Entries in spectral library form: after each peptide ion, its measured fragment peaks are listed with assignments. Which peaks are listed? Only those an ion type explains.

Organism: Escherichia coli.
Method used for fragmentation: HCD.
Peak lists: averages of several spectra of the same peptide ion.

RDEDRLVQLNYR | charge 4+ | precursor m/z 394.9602
112.088 9 immonium R-NH3
136.076 29 immonium Y
158.093 15 y1-NH3
175.120 64 y1
272.137 9 b2
321.158 11 y2-NH3
336.658 78 b5++
338.184 54 y2
393.201 63 b6++
435.200 29 y3-NH3
442.735 94 b7++
452.227 67 y3
498.252 15 b8-NH3++
506.765 100 b8++
516.209 10 b4
565.311 25 y4
Certainty: 0.99

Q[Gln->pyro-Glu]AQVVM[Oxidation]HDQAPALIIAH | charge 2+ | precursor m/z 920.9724
101.071 7 immonium Q
110.071 52 immonium H
156.077 100 y1
209.104 11 y2-H2O
227.114 50 y2
282.181 11 int PAL
311.135 51 b3
340.198 15 y3
382.209 14 a4
395.265 7 int PALI
410.204 26 b4
452.188 7 int HDQA
453.283 4 y4
509.273 11 b5
554.248 6 b10++
734.459 5 y7
844.396 7 b8-CH4SO
908.393 6 b8
972.454 10 b9-CH4SO
1036.451 11 b9
1043.490 17 b10-CH4SO
1107.489 25 b10
1211.582 8 b12-CH4SO
1275.579 12 b12
1324.667 7 b13-CH4SO
1388.664 7 b13
Certainty: 0.99

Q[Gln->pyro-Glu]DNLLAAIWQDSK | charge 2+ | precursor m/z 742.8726
129.103 11 y1-H2O
147.113 10 y1
159.092 12 immonium W
234.145 12 y2
341.110 100 b3
349.173 18 y3
426.199 71 a4
454.194 76 b4
460.202 8 y4-NH3
477.231 17 y4
567.278 33 b5
638.315 24 b6
663.311 48 y5
776.395 25 y6
847.432 41 y7
918.469 59 y8
1031.556 21 y9
Certainty: 0.99